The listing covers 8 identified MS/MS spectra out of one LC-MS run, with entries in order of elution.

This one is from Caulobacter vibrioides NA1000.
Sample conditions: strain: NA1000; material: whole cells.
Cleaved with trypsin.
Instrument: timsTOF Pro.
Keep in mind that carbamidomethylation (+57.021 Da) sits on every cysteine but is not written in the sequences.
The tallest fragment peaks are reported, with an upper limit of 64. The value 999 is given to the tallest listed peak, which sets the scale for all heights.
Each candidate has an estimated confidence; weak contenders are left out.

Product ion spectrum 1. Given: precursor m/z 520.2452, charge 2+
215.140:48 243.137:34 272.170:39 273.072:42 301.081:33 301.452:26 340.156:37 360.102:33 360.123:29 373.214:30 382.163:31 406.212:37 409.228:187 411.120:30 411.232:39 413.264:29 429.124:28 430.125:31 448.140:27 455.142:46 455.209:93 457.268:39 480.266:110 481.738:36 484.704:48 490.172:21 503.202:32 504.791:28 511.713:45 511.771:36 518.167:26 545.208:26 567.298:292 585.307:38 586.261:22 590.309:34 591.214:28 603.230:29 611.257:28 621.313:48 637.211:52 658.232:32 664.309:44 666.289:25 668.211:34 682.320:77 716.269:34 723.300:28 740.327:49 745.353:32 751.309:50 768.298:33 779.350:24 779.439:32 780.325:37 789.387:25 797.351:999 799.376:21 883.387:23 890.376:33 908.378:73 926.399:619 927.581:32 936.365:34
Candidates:
  LEDDSAHPR	near certain
Peak identities:
| m/z | ion |
|---|---|
| 272.170 | y2 |
| 409.228 | y3 |
| 480.266 | y4 |
| 567.298 | y5 |
| 682.320 | y6 |
| 797.351 | y7 |
| 926.399 | y8 |
| 243.137 | b2 |
| 664.309 | y6-H2O |
| 779.350 | y7-H2O |
| 780.325 | y7-NH3 |
| 908.378 | y8-H2O |
| 340.156 | b3-H2O |
| 215.140 | a2 |
| 360.102 | EDD internal |

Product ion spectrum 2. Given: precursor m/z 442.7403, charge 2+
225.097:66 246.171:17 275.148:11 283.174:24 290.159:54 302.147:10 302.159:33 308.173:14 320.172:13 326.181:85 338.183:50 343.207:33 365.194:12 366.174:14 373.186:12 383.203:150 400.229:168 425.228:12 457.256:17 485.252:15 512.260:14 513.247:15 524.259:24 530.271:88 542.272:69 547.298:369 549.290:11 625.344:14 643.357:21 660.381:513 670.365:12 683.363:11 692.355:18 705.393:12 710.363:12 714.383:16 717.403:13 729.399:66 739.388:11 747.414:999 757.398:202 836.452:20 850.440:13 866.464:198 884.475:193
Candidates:
  HSLFGPAR	near certain
Peak identities:
| m/z | ion |
|---|---|
| 343.207 | y3 |
| 400.229 | y4 |
| 547.298 | y5 |
| 660.381 | y6 |
| 747.414 | y7 |
| 225.097 | b2 |
| 338.183 | b3 |
| 485.252 | b4 |
| 542.272 | b5 |
| 320.172 | b6²⁺ |
| 710.363 | b7 |
| 326.181 | y3-NH3 |
| 383.203 | y4-NH3 |
| 530.271 | y5-NH3 |
| 643.357 | y6-NH3 |
| 729.399 | y7-H2O |
| 524.259 | b5-H2O |
| 692.355 | b7-H2O |
| 457.256 | a4 |
| 884.475 | parent |
| 373.186 | FGPA internal |

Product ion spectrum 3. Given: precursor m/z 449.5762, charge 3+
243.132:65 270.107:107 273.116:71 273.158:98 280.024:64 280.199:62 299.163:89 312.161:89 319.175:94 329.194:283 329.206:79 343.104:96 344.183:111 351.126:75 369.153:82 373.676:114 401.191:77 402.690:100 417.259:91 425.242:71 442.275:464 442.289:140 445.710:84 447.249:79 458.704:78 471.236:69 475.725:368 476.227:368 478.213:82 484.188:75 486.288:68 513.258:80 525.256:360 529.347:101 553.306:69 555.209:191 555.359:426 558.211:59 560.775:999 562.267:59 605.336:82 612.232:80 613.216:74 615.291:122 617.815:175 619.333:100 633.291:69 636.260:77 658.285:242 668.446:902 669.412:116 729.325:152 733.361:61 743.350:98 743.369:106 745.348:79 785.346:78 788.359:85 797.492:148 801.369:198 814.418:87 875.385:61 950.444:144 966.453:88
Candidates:
  LIAVFGAGGDRDR	very likely
Peak identities:
| m/z | ion |
|---|---|
| 373.676 | y7²⁺ |
| 950.444 | y9 |
| 475.725 | y9²⁺ |
| 525.256 | y10²⁺ |
| 560.775 | y11²⁺ |
| 273.116 | y2-NH3 |
| 658.285 | y6-NH3 |
| 729.325 | y7-NH3 |
| 785.346 | y8-H2O |
| 280.199 | b3-H2O |
| 476.227 | y9²⁺+i |

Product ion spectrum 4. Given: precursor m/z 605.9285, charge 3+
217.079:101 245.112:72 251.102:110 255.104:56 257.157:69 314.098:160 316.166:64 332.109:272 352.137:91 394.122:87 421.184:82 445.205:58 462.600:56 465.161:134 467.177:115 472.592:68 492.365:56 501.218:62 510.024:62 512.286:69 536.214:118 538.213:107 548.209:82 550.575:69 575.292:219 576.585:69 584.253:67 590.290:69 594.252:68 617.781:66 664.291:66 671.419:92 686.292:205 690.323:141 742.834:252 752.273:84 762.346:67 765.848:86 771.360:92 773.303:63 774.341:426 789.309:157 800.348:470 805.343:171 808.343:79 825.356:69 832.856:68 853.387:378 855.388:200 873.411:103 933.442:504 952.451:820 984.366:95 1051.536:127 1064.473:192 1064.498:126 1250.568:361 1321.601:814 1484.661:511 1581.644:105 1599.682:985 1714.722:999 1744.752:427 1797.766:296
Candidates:
  TDDYAWMKDDNWQK	near certain
Peak identities:
| m/z | ion |
|---|---|
| 575.292 | y4 |
| 690.323 | y5 |
| 805.343 | y6 |
| 933.442 | y7 |
| 1064.473 | y8 |
| 1250.568 | y9 |
| 1321.601 | y10 |
| 1484.661 | y11 |
| 742.834 | y11²⁺ |
| 1599.682 | y12 |
| 800.348 | y12²⁺ |
| 1714.722 | y13 |
| 217.079 | b2 |
| 332.109 | b3 |
| 314.098 | b3-H2O |
| 548.209 | b5-H2O |
| 394.122 | DDY internal |
| 421.184 | YAW internal |
| 465.161 | DDYA internal |
| 536.214 | DYAW internal |

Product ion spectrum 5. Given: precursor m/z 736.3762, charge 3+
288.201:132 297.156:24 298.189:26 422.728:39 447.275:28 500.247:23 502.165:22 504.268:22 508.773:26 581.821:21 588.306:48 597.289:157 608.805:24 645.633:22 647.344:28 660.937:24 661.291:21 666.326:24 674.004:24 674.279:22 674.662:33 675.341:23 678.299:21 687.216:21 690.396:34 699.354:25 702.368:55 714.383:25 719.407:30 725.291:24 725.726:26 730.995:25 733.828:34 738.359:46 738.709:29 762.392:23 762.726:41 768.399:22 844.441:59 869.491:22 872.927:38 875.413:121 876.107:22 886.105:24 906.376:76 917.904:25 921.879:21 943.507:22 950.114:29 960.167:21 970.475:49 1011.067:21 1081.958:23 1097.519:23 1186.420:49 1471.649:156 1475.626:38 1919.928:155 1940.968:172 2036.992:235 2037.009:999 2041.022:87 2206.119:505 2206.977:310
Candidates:
  GLPPVHLWNPPHCGEIDIR	very likely
Peak identities:
| m/z | ion |
|---|---|
| 288.201 | y2 |
| 702.368 | y6 |
| 500.247 | y8²⁺ |
| 597.289 | y10²⁺ |
| 970.475 | y16²⁺ |
| 2037.009 | y17 |
| 1919.928 | b17 |
| 738.359 | y12-H2O²⁺ |

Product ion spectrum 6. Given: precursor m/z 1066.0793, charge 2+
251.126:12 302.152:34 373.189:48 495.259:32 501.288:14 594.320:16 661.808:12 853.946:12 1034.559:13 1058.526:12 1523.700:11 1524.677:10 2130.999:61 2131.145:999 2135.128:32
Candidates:
  GLMAKPSGEIIETPIVSNFK	very likely
Peak identities:
| m/z | ion |
|---|---|
| 495.259 | y4 |
| 594.320 | y5 |
| 1034.559 | y9 |
| 302.152 | b3 |
| 373.189 | b4 |
| 501.288 | b5 |
| 853.946 | b17-NH3²⁺ |
| 2131.145 | parent |

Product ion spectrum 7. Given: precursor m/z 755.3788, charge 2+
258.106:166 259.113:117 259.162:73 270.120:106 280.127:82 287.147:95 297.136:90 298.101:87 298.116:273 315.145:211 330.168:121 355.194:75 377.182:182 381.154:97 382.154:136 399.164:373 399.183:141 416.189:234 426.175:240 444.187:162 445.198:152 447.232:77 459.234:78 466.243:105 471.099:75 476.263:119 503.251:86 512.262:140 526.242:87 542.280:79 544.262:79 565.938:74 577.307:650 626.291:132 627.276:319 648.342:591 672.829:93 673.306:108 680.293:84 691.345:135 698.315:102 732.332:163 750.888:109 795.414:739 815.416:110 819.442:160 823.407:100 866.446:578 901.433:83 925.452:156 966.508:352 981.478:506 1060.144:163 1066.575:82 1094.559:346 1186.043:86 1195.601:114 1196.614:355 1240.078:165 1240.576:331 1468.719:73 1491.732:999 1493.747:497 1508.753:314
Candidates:
  QWTIDAFATGPFR	near certain
Peak identities:
| m/z | ion |
|---|---|
| 476.263 | y4 |
| 577.307 | y5 |
| 648.342 | y6 |
| 795.414 | y7 |
| 866.446 | y8 |
| 981.478 | y9 |
| 1094.559 | y10 |
| 1195.601 | y11 |
| 691.345 | y12²⁺ |
| 315.145 | b2 |
| 416.189 | b3 |
| 459.234 | y4-NH3 |
| 297.136 | b2-H2O |
| 298.116 | b2-NH3 |
| 399.164 | b3-NH3 |
| 626.291 | b5-H2O |
| 627.276 | b5-NH3 |
| 698.315 | b6-NH3 |
| 287.147 | a2 |
| 377.182 | FATG internal |

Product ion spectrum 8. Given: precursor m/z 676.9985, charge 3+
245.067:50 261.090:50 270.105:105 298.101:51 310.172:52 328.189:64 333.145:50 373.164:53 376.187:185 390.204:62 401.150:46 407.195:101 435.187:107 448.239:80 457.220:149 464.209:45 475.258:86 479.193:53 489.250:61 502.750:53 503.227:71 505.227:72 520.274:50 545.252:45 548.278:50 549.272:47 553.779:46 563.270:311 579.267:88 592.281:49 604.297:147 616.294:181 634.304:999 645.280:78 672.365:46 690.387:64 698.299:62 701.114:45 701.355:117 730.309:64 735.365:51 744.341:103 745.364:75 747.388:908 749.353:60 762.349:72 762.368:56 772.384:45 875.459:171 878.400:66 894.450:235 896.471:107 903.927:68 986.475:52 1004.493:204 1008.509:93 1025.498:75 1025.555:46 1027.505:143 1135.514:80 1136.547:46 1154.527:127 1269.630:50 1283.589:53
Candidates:
  GTEFIDVLEMFLADEATK	near certain
Peak identities:
| m/z | ion |
|---|---|
| 448.239 | y4 |
| 563.270 | y5 |
| 634.304 | y6 |
| 747.388 | y7 |
| 894.450 | y8 |
| 1025.498 | y9 |
| 1154.527 | y10 |
| 986.475 | y17²⁺ |
| 435.187 | b4 |
| 548.278 | b5 |
| 762.368 | b7 |
| 875.459 | b8 |
| 1004.493 | b9 |
| 1135.514 | b10 |
| 545.252 | y5-H2O |
| 616.294 | y6-H2O |
| 1136.547 | y10-H2O |
| 270.105 | b3-H2O |
| 645.280 | b6-H2O |
| 744.341 | b7-H2O |
| 407.195 | a4 |
| 520.274 | a5 |
| 261.090 | EM internal |
| 328.189 | IDV internal |
| 376.187 | FID internal |
| 390.204 | EFI internal |
| 475.258 | FIDV internal |
| 505.227 | EFID internal |